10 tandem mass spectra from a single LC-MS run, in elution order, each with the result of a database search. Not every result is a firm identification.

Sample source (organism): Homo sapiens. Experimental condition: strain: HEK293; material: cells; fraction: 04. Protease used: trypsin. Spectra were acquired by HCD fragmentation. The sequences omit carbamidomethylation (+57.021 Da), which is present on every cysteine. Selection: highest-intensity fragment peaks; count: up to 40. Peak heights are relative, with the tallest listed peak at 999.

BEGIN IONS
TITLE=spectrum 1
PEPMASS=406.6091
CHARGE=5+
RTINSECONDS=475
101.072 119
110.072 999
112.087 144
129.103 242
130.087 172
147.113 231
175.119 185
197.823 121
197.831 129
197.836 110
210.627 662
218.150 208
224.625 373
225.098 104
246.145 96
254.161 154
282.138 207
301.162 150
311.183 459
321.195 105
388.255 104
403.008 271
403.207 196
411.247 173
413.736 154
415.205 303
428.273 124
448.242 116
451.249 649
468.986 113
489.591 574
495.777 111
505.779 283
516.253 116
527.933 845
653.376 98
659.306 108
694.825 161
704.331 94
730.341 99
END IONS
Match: RPGHDDGQRPSGGAAAAPRR
Posterior probability: 99%
Peak identities:
y1: 175.119
y3: 428.273
y6(2+): 321.195
y9(2+): 413.736
y11(2+): 505.779
y14(3+): 451.249
y15(3+): 489.591
y16(3+): 527.933
b2: 254.161
b3: 311.183
b4: 448.242
b4(2+): 224.625
b5(2+): 282.138
b13(2+): 659.306
b14(2+): 694.825
b15(2+): 730.341
y3-NH3: 411.247
precursor-H2O(5+): 403.008
precursor-NH3(5+): 403.207
immonium Q: 101.072
immonium H: 110.072
immonium R-NH3: 112.087

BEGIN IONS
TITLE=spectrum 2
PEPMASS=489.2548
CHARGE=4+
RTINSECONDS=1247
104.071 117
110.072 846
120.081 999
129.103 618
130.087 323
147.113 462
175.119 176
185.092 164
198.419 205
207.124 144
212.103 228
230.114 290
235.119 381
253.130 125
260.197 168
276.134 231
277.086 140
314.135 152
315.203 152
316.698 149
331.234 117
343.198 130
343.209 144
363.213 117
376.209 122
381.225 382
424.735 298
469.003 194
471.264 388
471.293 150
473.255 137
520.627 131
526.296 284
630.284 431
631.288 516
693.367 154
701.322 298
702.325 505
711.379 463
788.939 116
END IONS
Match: M[Oxidation]ETPAIRPPPHGTTAPHK
Posterior probability: 90%
Peak identities:
y1: 147.113
y3: 381.225
y7: 711.379
y15(2+): 788.939
y15(3+): 526.296
b2: 277.086
y1-H2O: 129.103
y1-NH3: 130.087
y3-H2O: 363.213
y7-H2O: 693.367
b3-CH4SO: 314.135
precursor-CH4SO(4+): 473.255
immonium H: 110.072

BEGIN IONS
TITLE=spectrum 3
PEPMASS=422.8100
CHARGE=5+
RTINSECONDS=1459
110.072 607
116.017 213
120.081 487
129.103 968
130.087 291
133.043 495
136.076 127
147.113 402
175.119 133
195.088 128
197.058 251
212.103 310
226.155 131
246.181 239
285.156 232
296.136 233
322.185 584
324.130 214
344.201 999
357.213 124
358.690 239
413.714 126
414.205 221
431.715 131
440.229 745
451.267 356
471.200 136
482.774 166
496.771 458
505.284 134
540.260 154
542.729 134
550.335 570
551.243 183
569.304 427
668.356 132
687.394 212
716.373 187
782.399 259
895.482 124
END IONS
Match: PNKPKPCGLCNQFGHEVK
Posterior probability: 90%
Peak identities:
y1: 147.113
y2: 246.181
y5: 569.304
y5(2+): 285.156
y6: 716.373
y6(2+): 358.690
b2: 212.103
b8(2+): 440.229
b9(2+): 496.771
y1-H2O: 129.103
y1-NH3: 130.087
y3-H2O: 357.213
y7-H2O(2+): 413.714
y7-NH3(2+): 414.205
y9-NH3(2+): 551.243
b3-H2O: 322.185
b8-NH3(2+): 431.715
internal GH: 195.088
internal KP: 226.155
internal GHE: 324.130
internal FGHE: 471.200
internal PKPCG: 540.260
immonium H: 110.072
immonium F: 120.081
immonium C(cam): 133.043

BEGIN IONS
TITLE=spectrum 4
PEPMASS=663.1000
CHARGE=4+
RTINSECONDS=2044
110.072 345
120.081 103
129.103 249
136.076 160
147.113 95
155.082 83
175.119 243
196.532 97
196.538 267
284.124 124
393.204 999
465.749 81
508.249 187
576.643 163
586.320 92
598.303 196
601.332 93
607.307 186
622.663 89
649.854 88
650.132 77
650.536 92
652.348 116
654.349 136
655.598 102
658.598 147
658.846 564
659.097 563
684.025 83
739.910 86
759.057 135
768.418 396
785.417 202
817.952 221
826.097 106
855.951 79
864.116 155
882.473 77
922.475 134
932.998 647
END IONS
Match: RRVNSGDTEVGSSLLRHPSPELSR
Posterior probability: 90%
Peak identities:
y1: 175.119
y5: 601.332
y7: 785.417
y8: 922.475
y13(2+): 739.910
y14(2+): 768.418
y15(2+): 817.952
y16(2+): 882.473
b7(2+): 393.204
b9(2+): 508.249
b16(3+): 576.643
b17(2+): 932.998
b21(3+): 759.057
b16-NH3(2+): 855.951
precursor-H2O(4+): 658.598
precursor-NH3(4+): 658.846
immonium H: 110.072
precursor-NH3(4+) iso1: 659.097

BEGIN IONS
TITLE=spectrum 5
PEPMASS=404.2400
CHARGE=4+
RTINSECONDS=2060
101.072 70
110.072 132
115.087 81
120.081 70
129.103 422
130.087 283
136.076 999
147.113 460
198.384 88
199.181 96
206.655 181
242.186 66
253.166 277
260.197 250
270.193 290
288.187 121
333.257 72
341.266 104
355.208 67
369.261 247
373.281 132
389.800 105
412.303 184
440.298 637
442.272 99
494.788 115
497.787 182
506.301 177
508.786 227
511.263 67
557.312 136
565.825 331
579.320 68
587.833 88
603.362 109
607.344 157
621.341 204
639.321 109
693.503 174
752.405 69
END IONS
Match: IRVAYQREPQILK
Posterior probability: 90%
Peak identities:
y1: 147.113
y2: 260.197
y3: 373.281
y7(2+): 442.272
y8(2+): 506.301
y9(2+): 587.833
b2: 270.193
b3: 369.261
b4: 440.298
b5: 603.362
b8(2+): 508.786
b9(2+): 557.312
b10(2+): 621.341
y1-H2O: 129.103
y1-NH3: 130.087
y2-H2O: 242.186
y8-NH3(2+): 497.787
y9-NH3(2+): 579.320
b2-NH3: 253.166
a3: 341.266
a4: 412.303
internal QREP: 511.263
immonium Q: 101.072
immonium Y: 136.076

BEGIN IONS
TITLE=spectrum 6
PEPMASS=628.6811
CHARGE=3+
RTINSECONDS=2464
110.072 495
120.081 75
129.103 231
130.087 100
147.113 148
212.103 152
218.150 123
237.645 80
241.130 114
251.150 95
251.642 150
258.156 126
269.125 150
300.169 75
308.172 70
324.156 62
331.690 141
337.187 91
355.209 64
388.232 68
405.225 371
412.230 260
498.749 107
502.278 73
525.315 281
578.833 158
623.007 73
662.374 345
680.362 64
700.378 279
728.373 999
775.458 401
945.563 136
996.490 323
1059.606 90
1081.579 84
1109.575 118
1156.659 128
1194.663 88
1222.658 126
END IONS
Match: TRFPPEPNGILHIGHAK
Posterior probability: 99%
Peak identities:
y1: 147.113
y2: 218.150
y3: 355.209
y4: 412.230
y5: 525.315
y6: 662.374
y6(2+): 331.690
y7: 775.458
y7(2+): 388.232
y9: 945.563
y10: 1059.606
y11: 1156.659
y11(2+): 578.833
b2: 258.156
b3: 405.225
b4: 502.278
b4(2+): 251.642
b5(2+): 300.169
b6: 728.373
b9: 996.490
b9(2+): 498.749
b10: 1109.575
b11: 1222.658
b12(2+): 680.362
y1-H2O: 129.103
y1-NH3: 130.087
b2-NH3: 241.130
a6: 700.378
a10: 1081.579
a11: 1194.663
precursor-NH3(3+): 623.007
internal PN: 212.103
internal LH: 251.150
internal PNG: 269.125
internal HIG: 308.172
internal PPE: 324.156
immonium H: 110.072
immonium F: 120.081

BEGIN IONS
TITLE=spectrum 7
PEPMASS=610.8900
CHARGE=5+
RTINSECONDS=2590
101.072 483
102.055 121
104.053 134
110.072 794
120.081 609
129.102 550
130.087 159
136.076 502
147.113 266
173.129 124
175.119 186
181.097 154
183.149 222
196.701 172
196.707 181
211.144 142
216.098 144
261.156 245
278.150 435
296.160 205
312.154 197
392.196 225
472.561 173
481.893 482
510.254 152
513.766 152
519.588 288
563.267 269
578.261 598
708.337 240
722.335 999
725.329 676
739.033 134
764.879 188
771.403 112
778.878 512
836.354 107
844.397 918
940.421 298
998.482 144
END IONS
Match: HRSNQLFN[Deamidated]GHGGHIMPPTQSQFGEMGGK
Posterior probability: 90%
Peak identities:
y1: 147.113
y3: 261.156
y4: 392.196
y6: 578.261
y7: 725.329
y9: 940.421
b5(2+): 312.154
b8: 998.482
b13(2+): 722.335
b13(3+): 481.893
b14(2+): 778.878
b14(3+): 519.588
b15(2+): 844.397
b15(3+): 563.267
y1-H2O: 129.102
y1-NH3: 130.087
y8-NH3: 836.354
internal QS: 216.098
internal PPT-H2O: 278.150
internal PPT: 296.160
immonium Q: 101.072
immonium E: 102.055
immonium M: 104.053
immonium H: 110.072
immonium F: 120.081

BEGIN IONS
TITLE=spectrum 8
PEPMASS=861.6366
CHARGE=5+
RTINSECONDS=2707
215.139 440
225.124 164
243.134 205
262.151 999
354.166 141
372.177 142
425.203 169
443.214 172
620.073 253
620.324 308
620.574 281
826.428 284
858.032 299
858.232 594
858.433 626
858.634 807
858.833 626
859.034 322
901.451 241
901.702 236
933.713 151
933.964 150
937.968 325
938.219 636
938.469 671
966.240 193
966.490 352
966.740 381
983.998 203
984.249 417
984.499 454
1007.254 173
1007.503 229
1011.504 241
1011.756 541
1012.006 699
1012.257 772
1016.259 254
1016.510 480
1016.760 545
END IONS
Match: ELEAIFGRPVVDGEEGEPHSISPRPRPPGRPVSGHGMDSR
Posterior probability: 60%
Peak identities:
y2: 262.151
y17(3+): 620.324
y23(3+): 826.428
b2: 243.134
b3: 372.177
b4: 443.214
b2-H2O: 225.124
b3-H2O: 354.166
b4-H2O: 425.203
a2: 215.139
precursor-H2O(5+): 858.032
precursor-NH3(5+): 858.232
precursor-NH3(5+) iso1: 858.433
precursor-NH3(5+) iso2: 858.634
precursor-NH3(5+) iso3: 858.833

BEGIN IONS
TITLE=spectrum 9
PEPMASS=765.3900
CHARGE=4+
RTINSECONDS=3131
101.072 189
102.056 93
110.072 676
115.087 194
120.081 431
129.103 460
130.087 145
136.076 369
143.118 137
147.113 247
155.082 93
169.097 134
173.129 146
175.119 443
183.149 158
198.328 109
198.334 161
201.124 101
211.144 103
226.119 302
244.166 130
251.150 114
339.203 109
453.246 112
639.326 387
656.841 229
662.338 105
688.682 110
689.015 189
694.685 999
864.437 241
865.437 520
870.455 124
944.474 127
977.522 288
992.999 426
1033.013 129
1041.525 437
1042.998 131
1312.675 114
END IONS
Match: WPQGAVPQLPPSAPATSEMTTTPERPRR
Posterior probability: 90%
Peak identities:
y1: 175.119
y15(2+): 865.437
y17(2+): 944.474
y18(2+): 992.999
y18(3+): 662.338
y19(2+): 1041.525
y19(3+): 694.685
b6: 639.326
b8: 864.437
b9: 977.522
y19-NH3(2+): 1033.013
b13-NH3: 1312.675
internal AP: 169.097
internal LP-CO: 183.149
internal LP: 211.144
internal PQ: 226.119
internal PQL: 339.203
internal PQGAV: 453.246
immonium Q: 101.072
immonium E: 102.056

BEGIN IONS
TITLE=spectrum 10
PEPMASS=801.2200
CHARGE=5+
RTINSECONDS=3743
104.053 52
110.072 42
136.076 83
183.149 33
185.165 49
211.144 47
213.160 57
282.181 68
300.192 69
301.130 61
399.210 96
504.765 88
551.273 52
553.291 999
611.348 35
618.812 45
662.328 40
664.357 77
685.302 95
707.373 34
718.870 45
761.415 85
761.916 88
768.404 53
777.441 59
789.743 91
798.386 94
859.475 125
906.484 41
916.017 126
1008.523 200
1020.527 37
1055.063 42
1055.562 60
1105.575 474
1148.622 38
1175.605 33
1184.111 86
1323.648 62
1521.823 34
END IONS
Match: HYLHIIENKPLYPVIYDSN[Deamidated]GVVLSMPPIINGDHSR
Posterior probability: 70%
Other contenders: HYLHIIENKPLYPVIYDSNGVVLSMPPIINGDHSR isolated at M+1 - 30%
Peak identities, assuming the first:
y3: 399.210
y6: 685.302
y7: 798.386
y9: 1008.523
y9(2+): 504.765
y10: 1105.575
y10(2+): 553.291
y11(2+): 618.812
y12: 1323.648
y12(2+): 662.328
y13(2+): 718.870
y14(2+): 768.404
b2: 301.130
b4: 551.273
b5: 664.357
b6: 777.441
b7: 906.484
b8: 1020.527
b9: 1148.622
b12: 1521.823
b12(2+): 761.415
b14(2+): 859.475
b15(2+): 916.017
b17(2+): 1055.063
b20-H2O(2+): 1175.605
internal PL-CO: 183.149
internal VI-CO: 185.165
internal PL: 211.144
internal VI: 213.160
internal VLS-H2O: 282.181
internal VLS: 300.192
immonium M: 104.053
immonium H: 110.072
immonium Y: 136.076
b12(2+) iso1: 761.916
b17(2+) iso1: 1055.562